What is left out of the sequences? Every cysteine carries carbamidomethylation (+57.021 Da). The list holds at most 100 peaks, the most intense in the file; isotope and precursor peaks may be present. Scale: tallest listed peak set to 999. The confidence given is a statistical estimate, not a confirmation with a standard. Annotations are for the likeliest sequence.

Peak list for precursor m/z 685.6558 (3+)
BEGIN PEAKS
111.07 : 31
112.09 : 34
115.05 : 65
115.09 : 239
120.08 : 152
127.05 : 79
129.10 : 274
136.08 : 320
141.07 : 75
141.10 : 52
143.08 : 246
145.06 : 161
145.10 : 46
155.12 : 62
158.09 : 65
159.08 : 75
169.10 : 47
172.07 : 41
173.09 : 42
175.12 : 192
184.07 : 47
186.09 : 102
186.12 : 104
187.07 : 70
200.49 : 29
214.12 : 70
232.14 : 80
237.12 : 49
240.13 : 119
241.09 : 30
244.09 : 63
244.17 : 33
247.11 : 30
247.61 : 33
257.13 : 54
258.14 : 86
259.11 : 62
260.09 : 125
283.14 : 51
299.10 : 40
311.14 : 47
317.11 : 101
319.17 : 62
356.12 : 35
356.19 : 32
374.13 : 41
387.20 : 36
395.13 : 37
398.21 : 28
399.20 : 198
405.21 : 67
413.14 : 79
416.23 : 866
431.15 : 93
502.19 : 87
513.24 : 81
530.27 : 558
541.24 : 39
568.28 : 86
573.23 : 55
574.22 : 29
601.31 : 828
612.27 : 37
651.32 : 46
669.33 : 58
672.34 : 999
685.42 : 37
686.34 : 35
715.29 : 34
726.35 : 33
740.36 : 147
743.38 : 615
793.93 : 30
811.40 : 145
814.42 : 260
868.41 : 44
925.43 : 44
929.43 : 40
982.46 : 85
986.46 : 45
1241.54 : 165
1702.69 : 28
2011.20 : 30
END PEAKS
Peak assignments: y1 +R 175.12; y2 +G 232.14; y3 +S 319.17; y4 +P 416.23; y5 +N 530.27; y6 +A 601.31; y7 +A 672.34; y8 +A 743.38; y9 +A 814.42; y10 +D 929.43; y11 +G 986.46; b2 +KE 258.14; b3 +F 405.21; b4 +Y 568.28; b5 +T 669.33; b6 +A 740.36; b7 +A 811.40; b8 +G 868.41; b9 +G 925.43; b10 +G 982.46; b13 +SGD 1241.54; y1-NH3 158.09; y4-H2O 398.21; y4-NH3 399.20; y5-NH3 513.24; y5-NH3^2 257.13; y8-NH3 726.35; b2-H2O 240.13; b3-H2O 387.20; b5-H2O 651.32; b13-H2O^2 612.27; int GG 115.05; int AA-CO 115.09; int GS-H2O 127.05; int AA 143.08; int GS 145.06; int TA-CO 145.10; int DA-CO 159.08; int GGG 172.07; int TA 173.09; int AN 186.09; int DA 187.07; int AAA 214.12; int GDA 244.09; int GGGS 259.11; int SGD 260.09; int ANP 283.14; int GSGD 317.11; Imm-R-NH3 112.09; Imm-F 120.08; Imm-Y 136.08
Candidate: KEFYTAAGGGSGDAAAANPSGR 99%
Modified residues: none; Formula: C86H131N27O32; Calculated mass: 2053.9453 Da; Error: +0.1 ppm; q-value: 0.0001; Protein match: Lipopolysaccharide export system protein LptA (lptA, Q0KEN2); Residues: 160-181; Taxon: Cupriavidus necator; Observed mass: 2053.946 Da; Order not fixed by the main ion series: K1-E2

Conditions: Sample source (organism): Cupriavidus necator H16. Experimental condition: strain: Re2058/pCB113 (derived from H16); material: promoter pull-down eluate from crude protein extract; medium: mineral salts medium with canola oil and urea; treatment: promoter DNA pull-down. enzyme=trypsin. The instrument in this experiment was Q Exactive HF. Fragment peaks have been charge-reduced to 1+ wherever their charge could be determined.